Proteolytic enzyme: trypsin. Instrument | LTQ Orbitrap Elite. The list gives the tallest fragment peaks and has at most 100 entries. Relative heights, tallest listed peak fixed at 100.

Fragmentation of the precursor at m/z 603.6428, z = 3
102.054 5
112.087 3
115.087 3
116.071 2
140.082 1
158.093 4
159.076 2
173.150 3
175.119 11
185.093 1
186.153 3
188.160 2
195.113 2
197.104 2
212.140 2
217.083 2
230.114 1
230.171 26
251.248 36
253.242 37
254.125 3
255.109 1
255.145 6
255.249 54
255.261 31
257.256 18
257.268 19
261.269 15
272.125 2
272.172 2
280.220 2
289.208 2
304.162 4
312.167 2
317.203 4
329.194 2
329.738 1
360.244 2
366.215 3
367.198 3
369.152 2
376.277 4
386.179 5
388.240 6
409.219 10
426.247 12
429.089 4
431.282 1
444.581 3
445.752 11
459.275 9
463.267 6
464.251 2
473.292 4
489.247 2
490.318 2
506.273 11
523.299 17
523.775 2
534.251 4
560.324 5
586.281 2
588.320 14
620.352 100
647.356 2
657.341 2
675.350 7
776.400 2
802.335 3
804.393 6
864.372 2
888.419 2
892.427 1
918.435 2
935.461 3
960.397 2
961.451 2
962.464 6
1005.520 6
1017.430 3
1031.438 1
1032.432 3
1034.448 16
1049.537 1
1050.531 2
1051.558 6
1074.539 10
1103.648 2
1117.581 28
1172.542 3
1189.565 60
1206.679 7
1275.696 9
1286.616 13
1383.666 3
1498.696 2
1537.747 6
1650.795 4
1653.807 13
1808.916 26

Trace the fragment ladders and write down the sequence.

Precursor m/z 603.6428, charge 3+, neutral mass 1807.907 Da.

y series, C-terminal end first, starting from the mass of water plus a proton (19.018):
y1 175.119: +156.101 = R
y2 272.172: +97.053 = P
y3 329.194: +57.022 = G
y4 426.247: +97.053 = P
y5 523.299: +97.052 = P
y6 620.352: +97.053 = P
y? 1005.520: +385.168 = a gap that this step does not resolve
Last y ion to MH+: 803.39 = a gap that this step does not resolve

Take a proton (1.007) as the start and read the b series from the N-terminus:
b1 317.203: +316.196 = S with the terminal +229.16
b2 388.240: +71.037 = A
b3 459.275: +71.035 = A
b4 588.320: +129.045 = E
b5 675.350: +87.030 = S
b6 804.393: +129.043 = E
b? 918.435: +114.042 = possibly N, or G + G
b? 1074.539: +156.104 = R
b? 1189.565: +115.026 = D
b? 1286.616: +97.051 = P
b? 1383.666: +97.050 = P
b? 1537.747: +154.081 = maybe G + P; order not shown
Difference between MH+ less water and the last b ion: 253.16 = maybe P + R; order not shown

The steps fix [+229.1629]-SAAESE<gap 114.042>RDPPPGPR, where a mass stands for residues that they leave open.

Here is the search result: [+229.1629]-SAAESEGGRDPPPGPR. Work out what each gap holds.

Gap 114.042 -> GG (114.043)
Whole peptide: calculated 1807.902 Da, measured 1807.907.

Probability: 0.99
Peak identities: imm(E) = 102.054 | imm(R-NH3) = 112.087 | y1-NH3 = 158.093 | y1 = 175.119 | PP internal = 195.113 | ES internal = 217.083 | cleaved tag = 230.171 | y2-NH3 = 255.145 | AAE internal = 272.125 | y2 = 272.172 | a1 = 289.208 | y3-NH3 = 312.167 | b1 = 317.203 | y3 = 329.194 | a2 = 360.244 | GGRD internal = 386.179 | b2 = 388.240 | y4-NH3 = 409.219 | y4 = 426.247 | a3 = 431.282 | b3 = 459.275 | y5-NH3 = 506.273 | y5 = 523.299 | a4 = 560.324 | b10-H2O 2+ = 586.281 | b4 = 588.320 | y6 = 620.352 | a5 = 647.356 | b5-H2O = 657.341 | b5 = 675.350 | a6 = 776.400 | b6 = 804.393 | b8 = 918.435 | y10 = 1005.520 | b9 = 1074.539 | b10-NH3 = 1172.542 | b10 = 1189.565 | b11 = 1286.616 | b12 = 1383.666 | b14 = 1537.747 | prec = 1808.916
Likely co-fragmented peptide: [+229.1629]-K[+229.1629]AASEASGDTEER, 3+, precursor 603.65. Ions: y2 = 304.162 | y4 = 534.251 | y8 = 864.372 | b7 = 1103.648 | b9 = 1275.696